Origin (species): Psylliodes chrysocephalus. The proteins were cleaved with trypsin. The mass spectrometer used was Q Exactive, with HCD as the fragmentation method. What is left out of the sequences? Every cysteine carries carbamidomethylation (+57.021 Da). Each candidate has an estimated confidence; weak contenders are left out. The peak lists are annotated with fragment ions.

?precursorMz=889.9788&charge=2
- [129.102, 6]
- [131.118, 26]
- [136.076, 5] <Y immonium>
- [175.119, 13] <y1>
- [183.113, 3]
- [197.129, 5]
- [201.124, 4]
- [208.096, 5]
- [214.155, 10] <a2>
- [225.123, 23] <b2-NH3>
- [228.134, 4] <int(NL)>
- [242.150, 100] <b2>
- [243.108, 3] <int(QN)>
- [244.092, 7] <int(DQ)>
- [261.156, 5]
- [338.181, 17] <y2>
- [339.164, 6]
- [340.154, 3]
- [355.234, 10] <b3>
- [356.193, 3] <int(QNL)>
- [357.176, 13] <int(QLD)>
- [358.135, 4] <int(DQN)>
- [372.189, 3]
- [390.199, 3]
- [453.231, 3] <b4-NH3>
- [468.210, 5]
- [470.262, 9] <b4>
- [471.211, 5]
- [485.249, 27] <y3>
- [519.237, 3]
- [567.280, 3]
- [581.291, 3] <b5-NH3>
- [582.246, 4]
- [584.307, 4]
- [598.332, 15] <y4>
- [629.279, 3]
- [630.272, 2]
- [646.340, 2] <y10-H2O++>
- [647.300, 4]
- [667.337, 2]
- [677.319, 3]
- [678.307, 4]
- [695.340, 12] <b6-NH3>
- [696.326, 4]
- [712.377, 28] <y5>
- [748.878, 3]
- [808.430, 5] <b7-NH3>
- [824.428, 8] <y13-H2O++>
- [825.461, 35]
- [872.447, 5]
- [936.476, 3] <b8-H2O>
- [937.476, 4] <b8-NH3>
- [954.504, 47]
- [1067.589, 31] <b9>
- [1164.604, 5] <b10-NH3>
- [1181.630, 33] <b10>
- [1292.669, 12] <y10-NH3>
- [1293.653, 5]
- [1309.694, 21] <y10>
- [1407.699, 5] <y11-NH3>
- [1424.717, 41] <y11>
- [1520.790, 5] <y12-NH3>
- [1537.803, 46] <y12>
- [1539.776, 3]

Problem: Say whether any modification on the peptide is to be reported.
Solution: No, there is none to report.

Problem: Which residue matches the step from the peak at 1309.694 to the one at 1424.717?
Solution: It works out to 115.023, which fits aspartate (D) (residue mass 115.027).

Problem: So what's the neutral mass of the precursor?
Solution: Subtract 1.00728 from the m/z and multiply the result by 2: 1777.943 Da.

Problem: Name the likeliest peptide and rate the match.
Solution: LQLDQNLELNLFYR (99%)

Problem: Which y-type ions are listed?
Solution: y1, y2, y3, y4, y5, y10, y11 and y12.

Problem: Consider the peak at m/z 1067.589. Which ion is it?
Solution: That peak, m/z 1067.589, is b9: the first 9 residues (LQLDQNLEL), charge 1+.

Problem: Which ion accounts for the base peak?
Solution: mz=242.150; ion=b2; description=the first 2 residues (LQ), charge 1+

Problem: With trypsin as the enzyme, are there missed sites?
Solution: Zero missed sites.